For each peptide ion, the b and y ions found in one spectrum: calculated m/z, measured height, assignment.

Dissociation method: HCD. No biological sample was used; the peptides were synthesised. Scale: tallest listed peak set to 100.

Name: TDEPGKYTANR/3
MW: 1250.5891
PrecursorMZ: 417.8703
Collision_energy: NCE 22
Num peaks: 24
175.119 1 y1
180.603 1 y3²⁺
217.082 32 b2
231.127 1 y4²⁺
289.162 2 y2
312.659 2 y5²⁺
314.650 1 b6²⁺
346.124 9 b3
360.199 8 y3
376.706 2 y6²⁺
396.182 1 b7²⁺
405.217 6 y7²⁺
443.177 1 b4
446.706 1 b8²⁺
453.743 100 y8²⁺
461.247 9 y4
518.265 27 y9²⁺
575.778 32 y10²⁺
624.310 8 y5
628.294 1 b6
752.405 1 y6
791.357 1 b7
809.426 1 y7
906.479 1 y8

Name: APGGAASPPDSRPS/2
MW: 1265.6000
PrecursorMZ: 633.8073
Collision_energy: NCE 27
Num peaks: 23
106.050 1 y1
169.097 8 b2
203.103 4 y2
226.119 4 b3
283.140 20 b4
354.177 34 b5
378.188 6 y7²⁺
425.214 29 b6
446.236 34 y4
512.246 39 b7
532.760 4 b12²⁺
549.762 2 y12²⁺
561.263 2 y5
598.289 58 y13²⁺
609.299 1 b8
658.315 9 y6
755.368 100 y7
821.379 14 b10
842.400 47 y8
913.437 34 y9
984.474 7 y10
1041.496 5 y11
1098.517 21 y12

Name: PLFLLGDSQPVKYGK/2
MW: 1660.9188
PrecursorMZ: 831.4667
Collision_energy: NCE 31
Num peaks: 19
147.113 27 y1
204.134 21 y2
211.144 81 b2
358.213 100 b3
367.198 43 y3
471.297 61 b4
495.293 27 y4
584.381 19 b5
596.322 10 y11²⁺
691.414 49 y6
726.398 19 y13²⁺
756.429 7 b7
906.504 25 y8
971.520 14 b9
1021.531 12 y9
1078.553 78 y10
1191.637 41 y11
1304.721 17 y12
1451.789 11 y13

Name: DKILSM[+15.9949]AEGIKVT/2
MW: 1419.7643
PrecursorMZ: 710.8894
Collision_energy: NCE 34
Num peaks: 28
120.066 5 y1
219.134 19 y2
244.129 100 b2
347.229 49 y3
352.686 1 b6²⁺
357.213 87 b3
452.726 1 b8²⁺
460.313 3 y4
470.297 28 b4
481.237 1 b9²⁺
517.334 9 y5
557.329 5 b5
589.328 1 y11²⁺
601.826 2 b11²⁺
646.377 3 y6
651.360 13 b12²⁺
653.376 2 y12²⁺
704.365 3 b6
717.414 5 y7
775.402 4 b7
864.450 3 y8
904.444 5 b8
951.482 14 y9
961.466 14 b9
1064.566 13 y10
1074.550 20 b10
1177.650 4 y11
1202.645 2 b11

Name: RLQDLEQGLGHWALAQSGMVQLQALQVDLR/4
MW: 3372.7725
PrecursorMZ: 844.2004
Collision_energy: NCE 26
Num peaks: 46
175.119 8 y1
288.203 15 y2
372.224 2 y6²⁺
398.251 1 b3
403.230 11 y3
471.772 2 y8²⁺
502.298 12 y4
513.278 3 b4
528.314 3 y9²⁺
563.634 3 b15³⁺
592.343 4 y10²⁺
606.320 2 b16³⁺
624.328 4 b11²⁺
630.357 21 y5
635.331 3 b17³⁺
654.338 3 b18³⁺
698.018 2 b19³⁺
717.368 4 b12²⁺
731.041 3 b20³⁺
743.441 24 y6
752.886 10 b13²⁺
755.404 4 y20³⁺
755.405 4 b6
773.727 3 b21³⁺
774.411 4 y21³⁺
809.428 15 b14²⁺
811.422 12 b22³⁺
812.106 13 y22³⁺
814.478 28 y7
844.947 100 b15²⁺
877.787 10 b24³⁺
883.463 2 b7
908.976 10 b16²⁺
915.482 2 b25³⁺
942.537 25 y8
952.492 6 b17²⁺
981.003 24 b18²⁺
1046.523 26 b19²⁺
1053.569 3 b9
1055.621 16 y9
1096.057 15 b20²⁺
1160.087 12 b21²⁺
1161.113 18 y21²⁺
1183.679 10 y10
1216.629 4 b22²⁺
1217.655 5 y22²⁺

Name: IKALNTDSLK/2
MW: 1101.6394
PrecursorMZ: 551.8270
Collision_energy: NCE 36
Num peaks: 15
147.113 14 y1
242.186 12 b2
260.197 5 y2
313.223 9 b3
347.229 19 y3
462.256 7 y4
495.285 29 y9²⁺
563.304 9 y5
677.346 20 y6
756.425 2 b7
790.430 28 y7
843.457 11 b8
861.468 100 y8
956.541 1 b9
989.563 9 y9

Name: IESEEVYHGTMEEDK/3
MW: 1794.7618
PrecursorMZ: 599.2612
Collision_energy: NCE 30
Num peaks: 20
147.113 14 y1
243.134 37 b2
262.140 22 y2
330.166 2 b3
391.182 6 y3
473.700 9 y8²⁺
520.225 5 y4
555.232 8 y9²⁺
604.766 11 y10²⁺
651.265 4 y5
669.288 13 y11²⁺
733.809 10 y12²⁺
752.313 6 y6
777.325 100 y13²⁺
809.335 35 y7
841.846 43 y14²⁺
946.393 27 y8
1109.457 22 y9
1208.525 6 y10
1337.568 4 y11

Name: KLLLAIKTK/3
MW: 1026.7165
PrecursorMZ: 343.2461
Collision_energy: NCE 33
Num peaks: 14
147.113 33 y1
242.186 39 b2
245.173 8 y4²⁺
248.160 100 y2
280.692 5 y5²⁺
355.270 36 b3
376.255 85 y3
393.776 2 y7²⁺
468.354 23 b4
489.340 47 y4
539.392 15 b5
560.377 69 y5
673.461 46 y6
786.545 9 y7

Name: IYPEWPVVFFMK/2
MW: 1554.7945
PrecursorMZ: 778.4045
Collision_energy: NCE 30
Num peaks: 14
147.113 10 y1
277.155 14 b2
278.153 13 y2
425.222 14 y3
434.243 3 y7²⁺
527.283 3 y8²⁺
572.290 22 y4
640.331 25 y10²⁺
671.359 18 y5
770.427 11 y6
867.480 100 y7
1053.559 40 y8
1182.602 9 y9
1279.654 23 y10

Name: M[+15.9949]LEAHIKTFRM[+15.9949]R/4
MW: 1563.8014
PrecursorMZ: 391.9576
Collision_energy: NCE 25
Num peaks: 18
175.119 4 y1
261.127 5 b2
299.636 2 b5²⁺
313.166 2 y4²⁺
323.188 18 y7³⁺
363.689 26 y5²⁺
368.875 30 y8³⁺
390.169 3 b3
392.554 69 y9³⁺
427.737 60 y6²⁺
435.568 100 y10³⁺
461.206 5 b4
473.263 65 y11³⁺
484.279 56 y7²⁺
552.808 17 y8²⁺
588.327 20 y9²⁺
598.265 3 b5
652.848 8 y10²⁺

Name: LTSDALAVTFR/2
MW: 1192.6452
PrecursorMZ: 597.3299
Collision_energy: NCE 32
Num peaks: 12
175.119 36 y1
215.139 23 b2
322.187 5 y2
417.198 4 b4
423.235 18 y3
522.303 22 y4
593.341 63 y5
706.425 44 y6
777.462 39 y7
892.489 24 y8
979.521 100 y9
1080.568 20 y10

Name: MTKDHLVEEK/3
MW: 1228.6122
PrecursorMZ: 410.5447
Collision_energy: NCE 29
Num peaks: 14
147.113 99 y1
233.095 6 b2
276.155 54 y2
361.190 7 b3
363.684 7 b6²⁺
405.198 40 y3
435.222 14 y7²⁺
499.269 40 y8²⁺
504.266 60 y4
549.793 100 y9²⁺
613.276 25 b5
617.350 35 y5
754.409 21 y6
869.436 45 y7